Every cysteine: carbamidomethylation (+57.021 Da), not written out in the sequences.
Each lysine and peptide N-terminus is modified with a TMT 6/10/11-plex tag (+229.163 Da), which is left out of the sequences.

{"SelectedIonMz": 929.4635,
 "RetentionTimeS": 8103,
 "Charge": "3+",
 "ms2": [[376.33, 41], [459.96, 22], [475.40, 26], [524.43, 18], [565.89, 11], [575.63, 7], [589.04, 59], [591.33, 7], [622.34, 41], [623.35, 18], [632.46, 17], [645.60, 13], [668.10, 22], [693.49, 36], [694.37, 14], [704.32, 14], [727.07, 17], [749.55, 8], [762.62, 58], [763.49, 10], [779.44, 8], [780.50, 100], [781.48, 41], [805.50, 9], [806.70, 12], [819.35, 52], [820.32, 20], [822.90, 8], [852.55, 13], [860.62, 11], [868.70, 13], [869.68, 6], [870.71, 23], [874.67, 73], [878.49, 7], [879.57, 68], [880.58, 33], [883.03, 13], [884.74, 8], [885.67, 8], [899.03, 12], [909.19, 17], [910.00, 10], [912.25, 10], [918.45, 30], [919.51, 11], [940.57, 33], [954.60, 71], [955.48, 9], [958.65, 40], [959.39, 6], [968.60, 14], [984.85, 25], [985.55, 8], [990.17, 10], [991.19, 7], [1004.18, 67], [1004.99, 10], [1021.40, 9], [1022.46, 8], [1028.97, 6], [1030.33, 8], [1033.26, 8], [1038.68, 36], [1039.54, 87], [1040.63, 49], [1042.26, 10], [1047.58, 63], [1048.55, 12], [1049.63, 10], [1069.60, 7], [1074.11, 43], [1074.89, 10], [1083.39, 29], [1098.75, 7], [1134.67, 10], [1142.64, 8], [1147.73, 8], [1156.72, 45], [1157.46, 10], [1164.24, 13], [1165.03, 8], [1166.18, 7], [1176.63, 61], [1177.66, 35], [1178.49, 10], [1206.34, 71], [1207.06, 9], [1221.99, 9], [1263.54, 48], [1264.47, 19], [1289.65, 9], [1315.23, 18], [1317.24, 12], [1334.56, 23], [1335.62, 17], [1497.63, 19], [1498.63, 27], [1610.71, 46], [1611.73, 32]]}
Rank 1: DDMLDVETDAYIHCVSAFVK
Confidence: high
PTMs: only the fixed ones
Molecular formula: C117[13C]8H194N26[15N]2O39S2
Monoisotopic mass: 2785.3708 Da
Intensity explained: 72%
Backbone bonds with an ion: 17 of 19
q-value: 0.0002
From protein: Exocyst complex component 7 (EXOC7, Q9UPT5)
Position in protein: 354-373
Assignments: 376.33 is y(1); 475.40 is y(2); 589.04 is y(8)(2+); 591.33 is b(3); 622.34 is y(3); 623.35 is y(3) M+1; 645.60 is y(9)(2+); 668.10 is b(10)(2+); 693.49 is y(4); 694.37 is y(4) M+1; 704.32 is b(4); 727.07 is y(10)(2+); 749.55 is b(11)(2+); 762.62 is y(11)(2+); 780.50 is y(5); 781.48 is y(5) M+1; 819.35 is b(5); 820.32 is b(5) M+1; 870.71 is y(13)(2+); 874.67 is b(13)(2+); 879.57 is y(6); 880.58 is y(6) M+1; 918.45 is b(6); 919.51 is b(6) M+1; 954.60 is b(14)(2+); 1004.18 is b(15)(2+); 1038.68 is b(16)-18(2+); 1039.54 is y(7); 1040.63 is y(7) M+1; 1042.26 is y(16)(2+); 1047.58 is b(16)(2+) or b(7); 1074.11 is b(17)-18(2+); 1098.75 is y(17)(2+); 1147.73 is b(18)-18(2+); 1156.72 is b(18)(2+); 1164.24 is y(18)(2+); 1176.63 is y(8); 1177.66 is y(8) M+1; 1206.34 is b(19)(2+); 1263.54 is b(9); 1264.47 is b(9) M+1; 1289.65 is y(9); 1334.56 is b(10); 1335.62 is b(10) M+1; 1497.63 is b(11); 1610.71 is b(12); 1611.73 is b(12) M+1

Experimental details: This one is from Homo sapiens. Sample conditions: fraction: 2. For digestion, trypsin was used. Spectra were recorded on Orbitrap Fusion Lumos using CID fragmentation. The fragment scans are low resolution (about ±0.5 m/z).